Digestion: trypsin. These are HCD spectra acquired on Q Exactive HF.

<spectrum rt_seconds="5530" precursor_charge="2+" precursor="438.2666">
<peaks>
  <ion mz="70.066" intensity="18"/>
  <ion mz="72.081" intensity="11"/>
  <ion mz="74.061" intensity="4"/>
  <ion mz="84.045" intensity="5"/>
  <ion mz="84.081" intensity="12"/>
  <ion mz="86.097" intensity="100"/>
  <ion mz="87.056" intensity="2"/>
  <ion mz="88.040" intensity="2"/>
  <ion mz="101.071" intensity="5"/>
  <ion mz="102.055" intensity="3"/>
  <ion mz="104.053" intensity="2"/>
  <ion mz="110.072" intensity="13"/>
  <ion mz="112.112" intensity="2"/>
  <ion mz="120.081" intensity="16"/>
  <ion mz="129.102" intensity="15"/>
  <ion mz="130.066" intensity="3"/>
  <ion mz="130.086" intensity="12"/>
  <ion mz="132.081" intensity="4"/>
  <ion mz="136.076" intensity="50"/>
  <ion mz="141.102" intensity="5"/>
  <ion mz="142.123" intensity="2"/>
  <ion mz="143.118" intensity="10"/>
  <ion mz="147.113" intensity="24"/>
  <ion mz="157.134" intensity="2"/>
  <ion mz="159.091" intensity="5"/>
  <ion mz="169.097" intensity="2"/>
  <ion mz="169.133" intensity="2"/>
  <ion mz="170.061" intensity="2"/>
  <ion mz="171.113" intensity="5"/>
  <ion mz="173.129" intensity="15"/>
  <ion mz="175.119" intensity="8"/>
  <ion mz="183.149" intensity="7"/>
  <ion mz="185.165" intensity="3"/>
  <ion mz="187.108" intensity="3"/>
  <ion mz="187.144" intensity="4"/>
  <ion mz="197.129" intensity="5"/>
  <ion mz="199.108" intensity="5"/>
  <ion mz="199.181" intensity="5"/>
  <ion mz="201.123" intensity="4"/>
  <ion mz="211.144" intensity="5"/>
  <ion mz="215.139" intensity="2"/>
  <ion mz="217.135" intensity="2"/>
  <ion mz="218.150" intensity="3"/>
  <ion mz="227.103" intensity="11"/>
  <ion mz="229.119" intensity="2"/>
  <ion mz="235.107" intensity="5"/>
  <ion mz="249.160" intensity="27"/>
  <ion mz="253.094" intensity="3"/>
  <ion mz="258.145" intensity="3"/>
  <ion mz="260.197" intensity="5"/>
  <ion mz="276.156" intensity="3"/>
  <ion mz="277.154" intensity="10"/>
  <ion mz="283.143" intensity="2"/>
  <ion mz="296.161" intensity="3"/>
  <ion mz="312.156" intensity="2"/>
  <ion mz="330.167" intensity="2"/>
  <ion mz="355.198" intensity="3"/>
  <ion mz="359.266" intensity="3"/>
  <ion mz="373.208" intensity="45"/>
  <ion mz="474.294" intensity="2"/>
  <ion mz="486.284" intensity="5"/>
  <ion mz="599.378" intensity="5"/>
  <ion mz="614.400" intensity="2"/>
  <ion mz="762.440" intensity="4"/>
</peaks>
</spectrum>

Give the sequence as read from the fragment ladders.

Since the precursor at m/z 438.2666 has charge 2+, its neutral mass is 874.519 Da.

In the y series, reading runs from the C-terminus and begins at water plus a proton (19.018):
y1 147.113: +128.095 = K
y2 276.156: +129.043 = E
y3 373.208: +97.052 = P
y5 599.378: +226.170 = a mass that would fit L/I + L/I
y6 762.440: +163.062 = Y
Difference between MH+ and the last y ion: 113.09 = L/I

These singly charged ions give only part of the sequence: LY[226.170 Da]PEK. Each L may be isoleucine.

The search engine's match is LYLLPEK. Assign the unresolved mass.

LL accounts for the 226.170 gap (calc. 226.168).
Peptide mass: 874.516 Da (calculated).

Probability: 99%
What each peak is: {"147.113": "y(1)", "276.156": "y(2)", "373.208": "y(3)", "599.378": "y(5)", "762.440": "y(6)", "277.154": "b(2)", "129.102": "y(1)-H2O", "130.086": "y(1)-NH3", "258.145": "y(2)-H2O", "355.198": "y(3)-H2O", "249.160": "a(2)", "183.149": "int. LP-CO", "199.108": "int. PE-CO", "211.144": "int. LP", "227.103": "int. PE", "70.066": "immonium P", "84.045": "immonium E-H2O", "84.081": "immonium K-NH3", "86.097": "immonium L/I", "102.055": "immonium E", "136.076": "immonium Y"}